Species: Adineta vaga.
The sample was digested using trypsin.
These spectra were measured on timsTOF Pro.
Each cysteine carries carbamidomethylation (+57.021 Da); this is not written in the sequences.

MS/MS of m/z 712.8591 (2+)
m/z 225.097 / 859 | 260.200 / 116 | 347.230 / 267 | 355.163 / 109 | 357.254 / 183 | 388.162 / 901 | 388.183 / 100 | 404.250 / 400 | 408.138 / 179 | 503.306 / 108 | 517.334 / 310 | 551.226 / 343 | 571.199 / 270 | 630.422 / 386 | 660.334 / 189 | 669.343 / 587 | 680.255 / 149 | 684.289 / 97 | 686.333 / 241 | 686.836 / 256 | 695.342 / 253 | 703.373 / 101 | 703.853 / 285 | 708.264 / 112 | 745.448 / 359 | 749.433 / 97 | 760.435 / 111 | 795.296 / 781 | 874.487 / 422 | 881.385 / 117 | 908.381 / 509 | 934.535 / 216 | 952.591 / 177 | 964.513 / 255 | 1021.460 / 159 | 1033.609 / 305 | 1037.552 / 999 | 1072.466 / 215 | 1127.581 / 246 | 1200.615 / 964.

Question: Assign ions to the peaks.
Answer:
* 260.200 = y2
* 347.230 = y3
* 404.250 = y4
* 517.334 = y5
* 630.422 = y6
* 745.448 = y7
* 874.487 = y8
* 1037.552 = y9
* 1200.615 = y10
* 669.343 = y11^2
* 225.097 = b2
* 388.162 = b3
* 551.226 = b4
* 795.296 = b6
* 908.381 = b7
* 1021.460 = b8
* 660.334 = y11-H2O^2
* 703.853 = p-H2O^2
* 408.138 = internal-YED

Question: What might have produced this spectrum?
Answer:
  SHYYEDLIGSLK | secure

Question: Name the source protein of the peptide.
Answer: Uncharacterized protein (EDS130_LOCUS6329, A0A813ULE0, Adineta ricciae), residues 394 to 405; the same sequence is also encoded elsewhere (other genes: 6).

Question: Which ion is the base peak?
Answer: The ion at m/z 1037.552 is y9, corresponding to the last 9 residues (YEDLIGSLK), charge 1+.

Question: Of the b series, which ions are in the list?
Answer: b2, b3, b4, b6, b7 and b8.